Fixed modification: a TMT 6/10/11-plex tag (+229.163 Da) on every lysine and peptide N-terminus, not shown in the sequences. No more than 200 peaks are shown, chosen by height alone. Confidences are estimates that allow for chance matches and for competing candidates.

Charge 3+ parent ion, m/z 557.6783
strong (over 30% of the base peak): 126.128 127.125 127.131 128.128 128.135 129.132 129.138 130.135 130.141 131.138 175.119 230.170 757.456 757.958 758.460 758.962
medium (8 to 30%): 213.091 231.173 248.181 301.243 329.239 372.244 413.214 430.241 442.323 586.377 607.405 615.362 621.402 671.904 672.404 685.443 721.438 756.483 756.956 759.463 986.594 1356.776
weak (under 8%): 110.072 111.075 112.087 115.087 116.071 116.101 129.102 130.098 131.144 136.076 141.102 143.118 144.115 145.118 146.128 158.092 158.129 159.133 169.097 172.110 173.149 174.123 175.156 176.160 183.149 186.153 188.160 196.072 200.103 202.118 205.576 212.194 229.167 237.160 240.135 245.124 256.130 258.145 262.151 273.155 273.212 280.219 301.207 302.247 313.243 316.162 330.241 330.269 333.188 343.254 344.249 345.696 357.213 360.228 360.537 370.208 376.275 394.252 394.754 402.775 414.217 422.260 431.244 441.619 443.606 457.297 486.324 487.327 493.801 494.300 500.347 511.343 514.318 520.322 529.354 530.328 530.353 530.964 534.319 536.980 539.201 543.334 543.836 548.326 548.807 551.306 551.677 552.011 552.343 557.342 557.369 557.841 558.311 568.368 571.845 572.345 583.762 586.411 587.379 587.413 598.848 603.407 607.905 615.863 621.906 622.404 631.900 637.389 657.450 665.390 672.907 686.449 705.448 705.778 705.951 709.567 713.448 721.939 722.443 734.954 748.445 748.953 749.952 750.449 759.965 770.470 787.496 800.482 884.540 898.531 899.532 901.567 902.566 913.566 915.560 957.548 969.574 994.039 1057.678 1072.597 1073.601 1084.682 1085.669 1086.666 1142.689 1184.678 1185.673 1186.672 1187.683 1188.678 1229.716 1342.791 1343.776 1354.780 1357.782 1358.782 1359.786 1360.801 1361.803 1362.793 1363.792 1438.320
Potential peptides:
  VLSGVAQKPASR [secure, 99%]
Mods: only the fixed ones; Monoisotopic mass: 1670.0245 Da; Intensity explained: 69%; Bond coverage: 11 of 11; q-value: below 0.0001; Protein match: Pyruvate dehydrogenase E1 component subunit alpha (PDHA1, F6WQM7); Taxon: Equus caballus; Measured neutral mass: 1670.013 Da
Annotation: 175.12 y1 | 262.15 y2 | 333.19 y3 | 430.24 y4 | 787.50 y5 | 394.25 y5++ | 915.56 y6 | 986.59 y7 | 493.80 y7++ | 1085.67 y8 | 543.33 y8++ | 1142.69 y9 | 571.85 y9++ | 1229.72 y10 | 615.36 y10++ | 1342.79 y11 | 671.90 y11++ | 329.24 b1 | 442.32 b2 | 529.35 b3 | 586.38 b4 | 685.44 b5 | 756.48 b6 | 884.54 b7 | 621.40 b8++ | 705.45 b10++ | 158.09 y1-NH3 | 245.12 y2-NH3 | 316.16 y3-NH3 | 413.21 y4-NH3 | 770.47 y5-NH3 | 898.53 y6-NH3 | 969.57 y7-NH3 | 511.34 b3-H2O | 568.37 b4-H2O | 301.24 a1 | 657.45 a5 | 551.68 p-H2O+++ | 552.01 p-NH3+++ | 141.10 internal-PA-CO | 169.10 internal-PA | 172.11 internal-AQ-CO | 200.10 internal-AQ | 240.14 internal-LSG-H2O | 256.13 internal-PAS | 258.15 internal-LSG | 357.21 internal-LSGV | 486.32 internal-QK | 557.37 internal-AQK | 112.09 imm(R-NH3) | 230.17 cleaved tag | 126.13 reporter ion | 127.13 reporter ion | 127.13 reporter ion | 128.13 reporter ion | 128.14 reporter ion | 129.13 reporter ion | 129.14 reporter ion | 130.14 reporter ion | 130.14 reporter ion | 131.14 reporter ion | 131.14 reporter ion | 231.17 cleaved tag M+1 | 302.25 a1 M+1 | 330.24 b1 M+1 | 414.22 y4-NH3 M+1 | 431.24 y4 M+1 | 487.33 internal-QK M+1 | 494.30 y7++ M+1 | 530.35 b3 M+1 | 543.84 y8++ M+1 | 552.34 p-NH3+++ M+1 | 572.35 y9++ M+1 | 587.38 b4 M+1 | 615.86 y10++ M+1 | 621.91 b8++ M+1 | 622.40 b8++ M+2 | 672.40 y11++ M+1 | 672.91 y11++ M+2 | 686.45 b5 M+1 | 705.95 b10++ M+1 | 899.53 y6-NH3 M+1 | 1086.67 y8 M+1 | 1343.78 y11 M+1

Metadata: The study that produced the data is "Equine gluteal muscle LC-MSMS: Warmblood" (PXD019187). The sample comes from Equus caballus. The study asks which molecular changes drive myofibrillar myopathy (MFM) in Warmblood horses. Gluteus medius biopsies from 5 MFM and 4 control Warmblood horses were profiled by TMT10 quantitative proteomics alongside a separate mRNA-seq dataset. Sample details: strain: Warmblood; material: gluteus medius muscle; mixed groups: myofibrillar myopathy and control horses in one TMT10 set; extract: RIPA buffer protein extract, tryptic peptides. enzyme=trypsin. Instrument used: Q Exactive HF.